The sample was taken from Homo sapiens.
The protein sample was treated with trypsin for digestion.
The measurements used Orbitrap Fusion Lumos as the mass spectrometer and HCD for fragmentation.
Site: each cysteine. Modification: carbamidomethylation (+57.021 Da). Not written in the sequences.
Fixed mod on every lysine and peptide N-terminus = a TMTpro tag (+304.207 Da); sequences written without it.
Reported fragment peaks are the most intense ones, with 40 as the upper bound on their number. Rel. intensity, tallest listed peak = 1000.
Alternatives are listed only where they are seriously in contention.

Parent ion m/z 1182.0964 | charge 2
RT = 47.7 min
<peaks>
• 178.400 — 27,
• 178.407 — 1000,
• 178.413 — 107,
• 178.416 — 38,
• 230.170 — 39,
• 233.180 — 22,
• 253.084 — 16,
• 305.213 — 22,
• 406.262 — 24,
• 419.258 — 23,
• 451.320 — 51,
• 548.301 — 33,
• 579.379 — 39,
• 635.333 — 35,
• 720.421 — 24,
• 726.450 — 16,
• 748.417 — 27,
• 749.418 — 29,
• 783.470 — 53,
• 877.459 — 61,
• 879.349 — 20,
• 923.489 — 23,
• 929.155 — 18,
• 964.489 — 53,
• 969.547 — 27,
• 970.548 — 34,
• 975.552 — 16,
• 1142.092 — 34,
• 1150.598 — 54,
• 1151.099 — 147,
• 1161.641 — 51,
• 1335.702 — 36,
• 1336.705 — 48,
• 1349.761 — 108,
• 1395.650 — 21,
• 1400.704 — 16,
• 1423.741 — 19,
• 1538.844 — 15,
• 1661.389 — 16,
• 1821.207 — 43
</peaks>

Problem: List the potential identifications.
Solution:
- NESLESPM[+15.9949]GEWGFQK - 99%

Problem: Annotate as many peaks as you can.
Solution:
- 451.32: y1
- 579.38: y2
- 726.45: y3
- 783.47: y4
- 969.55: y5
- 419.26: b1
- 548.30: b2
- 635.33: b3
- 748.42: b4
- 877.46: b5
- 964.49: b6
- 1335.70: y9-CH4SO
- 720.42: a4
- 305.21: cleaved tag
- 1336.71: y9-CH4SO isotope